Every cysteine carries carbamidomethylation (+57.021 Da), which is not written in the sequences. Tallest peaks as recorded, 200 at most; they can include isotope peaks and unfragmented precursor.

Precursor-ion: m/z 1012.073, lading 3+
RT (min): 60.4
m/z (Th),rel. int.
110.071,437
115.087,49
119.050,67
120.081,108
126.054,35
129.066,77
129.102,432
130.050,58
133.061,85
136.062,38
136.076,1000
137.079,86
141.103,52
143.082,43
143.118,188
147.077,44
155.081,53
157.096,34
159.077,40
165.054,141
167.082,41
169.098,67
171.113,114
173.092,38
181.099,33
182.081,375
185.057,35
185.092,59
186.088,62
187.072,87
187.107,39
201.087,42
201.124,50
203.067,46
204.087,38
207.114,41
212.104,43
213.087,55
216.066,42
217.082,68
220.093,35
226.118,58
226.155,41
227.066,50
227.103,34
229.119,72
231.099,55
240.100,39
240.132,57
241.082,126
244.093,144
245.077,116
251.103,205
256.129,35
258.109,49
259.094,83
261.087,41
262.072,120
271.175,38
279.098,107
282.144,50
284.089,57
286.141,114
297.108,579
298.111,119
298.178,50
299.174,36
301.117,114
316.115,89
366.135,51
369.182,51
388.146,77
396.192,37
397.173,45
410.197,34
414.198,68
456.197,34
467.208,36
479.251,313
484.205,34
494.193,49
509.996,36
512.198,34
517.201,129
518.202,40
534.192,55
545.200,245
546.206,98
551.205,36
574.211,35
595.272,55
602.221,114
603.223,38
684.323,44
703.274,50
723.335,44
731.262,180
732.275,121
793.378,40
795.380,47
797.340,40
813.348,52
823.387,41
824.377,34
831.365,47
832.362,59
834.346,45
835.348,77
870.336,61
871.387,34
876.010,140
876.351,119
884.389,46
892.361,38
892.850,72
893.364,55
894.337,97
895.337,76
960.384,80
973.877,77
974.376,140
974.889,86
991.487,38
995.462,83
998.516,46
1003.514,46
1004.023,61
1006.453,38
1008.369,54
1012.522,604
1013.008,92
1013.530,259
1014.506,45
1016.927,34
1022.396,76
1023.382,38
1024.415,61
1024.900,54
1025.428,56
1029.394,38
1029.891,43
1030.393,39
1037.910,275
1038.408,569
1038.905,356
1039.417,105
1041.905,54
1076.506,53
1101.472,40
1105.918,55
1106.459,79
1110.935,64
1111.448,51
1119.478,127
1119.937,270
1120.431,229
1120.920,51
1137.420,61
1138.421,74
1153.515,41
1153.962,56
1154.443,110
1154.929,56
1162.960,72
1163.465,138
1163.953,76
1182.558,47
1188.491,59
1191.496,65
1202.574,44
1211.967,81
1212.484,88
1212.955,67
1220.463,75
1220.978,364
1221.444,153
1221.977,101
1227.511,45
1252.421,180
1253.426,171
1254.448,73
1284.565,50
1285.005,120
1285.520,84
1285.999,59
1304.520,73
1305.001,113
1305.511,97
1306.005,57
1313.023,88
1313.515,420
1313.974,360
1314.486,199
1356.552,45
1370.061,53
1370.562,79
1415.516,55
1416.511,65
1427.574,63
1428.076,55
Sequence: DEYHGEYQDDYPRDYQYSDQGIDY [confident]
Mods: none
Calculated monoisotopic mass: 3033.1849 Da
Bonds covered: 19 of 23
Protein's organism: Homo sapiens
Stretches of unproven order: D1-E2, Y3-H4, P12-D14
What each peak is: y1 = 182.081; y2 = 297.108; y3 = 410.197; y4 = 467.208; y5 = 595.272; y7 = 797.340; y8 = 960.384; b2 = 245.077; b4 = 545.200; b5 = 602.221; b6 = 731.262; b6²⁺ = 366.135; b7 = 894.337; b8 = 1022.396; b9 = 1137.420; b10 = 1252.421; b11 = 1415.516; b14²⁺ = 892.361; b15²⁺ = 973.877; b16²⁺ = 1037.910; b18²⁺ = 1162.960; b19²⁺ = 1220.463; b21²⁺ = 1313.023; y2-H2O = 279.098; b2-H2O = 227.066; b16-NH3²⁺ = 1029.394; b17-NH3²⁺ = 1110.935; b18-H2O²⁺ = 1153.962; b18-NH3²⁺ = 1154.443; b19-NH3²⁺ = 1211.967; a2 = 217.082; a4 = 517.201; a6 = 703.274; int(GID) = 286.141; int(QGI) = 299.174; int(DQG) = 301.117; int(SDQG) = 388.146; int(DQGI) = 414.198; Imm-H = 110.071; Imm-Y = 136.076; Imm-Y+i = 137.079; y2+i = 298.111; a4+i = 518.202; b4+i = 546.206; b5+i = 603.223; b7+i = 895.337; b15²⁺+i = 974.376; b16-NH3²⁺+i = 1029.891; b16-NH3²⁺+2i = 1030.393; b16²⁺+i = 1038.408; b16²⁺+2i = 1038.905; b9+i = 1138.421; b18²⁺+i = 1163.465; b10+i = 1253.426; b11+i = 1416.511

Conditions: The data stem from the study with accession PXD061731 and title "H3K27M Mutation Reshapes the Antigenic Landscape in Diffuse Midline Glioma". organism=Homo sapiens. Sample details: strain: BT245; material: cells; genotype: H3K27M knockout (mutant H3F3A allele disrupted); health: diffuse midline glioma, H3K27-altered; treatment: untreated; medium: tumour stem medium; extract: HLA class I immunoprecipitation (W6/32). There was no protease digestion in this experiment. Spectra were acquired by HCD fragmentation; the instrument was Orbitrap Exploris 480.